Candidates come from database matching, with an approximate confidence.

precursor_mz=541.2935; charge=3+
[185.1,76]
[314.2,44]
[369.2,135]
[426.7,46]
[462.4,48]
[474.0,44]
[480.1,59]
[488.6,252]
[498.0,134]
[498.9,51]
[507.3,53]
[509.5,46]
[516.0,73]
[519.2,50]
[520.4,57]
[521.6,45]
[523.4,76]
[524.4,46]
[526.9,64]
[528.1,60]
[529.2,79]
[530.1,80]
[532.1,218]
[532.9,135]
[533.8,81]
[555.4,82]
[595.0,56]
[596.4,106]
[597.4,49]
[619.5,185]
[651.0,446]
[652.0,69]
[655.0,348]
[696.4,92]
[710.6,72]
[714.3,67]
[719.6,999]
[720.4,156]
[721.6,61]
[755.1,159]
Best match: LAEAQDAAAGKPAPVGR 99%
Theoretical neutral mass: 1620.8584 Da
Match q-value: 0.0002
Taxon: Chlamydomonas reinhardtii
Measured neutral mass: 1620.859 Da
Stretches of unproven order: A9-K11, P12-R17
Ions assigned:
  185.1 b2+
  426.7 y9++
  462.4 y10++
  498.0 y11++
  555.4 y12++
  596.4 y6+
  597.4 y6+ 13C
  619.5 y13++
  655.0 y14++
  719.6 y15++
  755.1 y16++

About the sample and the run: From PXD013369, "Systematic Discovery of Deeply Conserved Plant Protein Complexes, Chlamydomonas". The sample comes from Chlamydomonas reinhardtii. Sample details: run type: fraction series; strain: UTEX 2337 (cell wall-less); material: whole cells; extract: nuclear extract (CelLytic PN kit); method: size exclusion fractionation (BioSep-SEC-s4000), Orbitrap Fusion; fraction: 27. Proteins were digested with trypsin. Fragment m/z values are accurate only to about 0.5.